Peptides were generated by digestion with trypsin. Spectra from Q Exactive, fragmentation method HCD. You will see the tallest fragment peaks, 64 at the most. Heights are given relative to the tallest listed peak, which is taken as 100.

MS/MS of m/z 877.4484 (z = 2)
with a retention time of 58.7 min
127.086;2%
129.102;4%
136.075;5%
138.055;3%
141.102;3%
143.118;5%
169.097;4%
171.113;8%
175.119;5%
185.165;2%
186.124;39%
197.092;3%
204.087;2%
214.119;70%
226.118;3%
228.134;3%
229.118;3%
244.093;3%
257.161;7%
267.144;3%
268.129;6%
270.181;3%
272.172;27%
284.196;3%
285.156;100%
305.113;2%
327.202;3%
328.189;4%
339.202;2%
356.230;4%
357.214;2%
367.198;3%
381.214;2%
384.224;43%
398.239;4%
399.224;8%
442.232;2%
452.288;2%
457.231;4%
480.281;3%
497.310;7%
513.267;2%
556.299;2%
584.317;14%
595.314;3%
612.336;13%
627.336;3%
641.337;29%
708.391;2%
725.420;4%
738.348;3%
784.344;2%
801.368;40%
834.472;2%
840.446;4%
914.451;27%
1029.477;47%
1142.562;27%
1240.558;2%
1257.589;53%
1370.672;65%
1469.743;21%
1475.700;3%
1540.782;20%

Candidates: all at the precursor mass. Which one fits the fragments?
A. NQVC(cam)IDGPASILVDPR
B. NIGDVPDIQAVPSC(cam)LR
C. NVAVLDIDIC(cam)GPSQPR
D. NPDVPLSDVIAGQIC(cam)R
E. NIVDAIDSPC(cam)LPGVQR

Answer: C
The b and y ion matches total 2 for A, 4 for B, 19 for C, 1 for D and 5 for E.

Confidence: 99%
Fragment ions:
143.118: VA-28 internal
171.113: VA internal
175.119: y1
186.124: a2
197.092: b2-17
214.119: b2
226.118: QP internal
229.118: LD internal
257.161: a3
267.144: b3-18
268.129: b3-17
270.181: VAV internal
272.172: y2
284.196: AVL internal
285.156: b3
328.189: VLD internal
356.230: a4
367.198: b4-17
384.224: b4
399.224: AVLD internal
457.231: LDID internal
480.281: b5-17
497.310: b5
584.317: y5
595.314: b6-17
612.336: b6
641.337: y6
708.391: b7-17
725.420: b7
784.344: y7-17
801.368: y7
840.446: b8
914.451: y8
1029.477: y9
1142.562: y10
1240.558: y11-17
1257.589: y11
1370.672: y12
1469.743: y13
1540.782: y14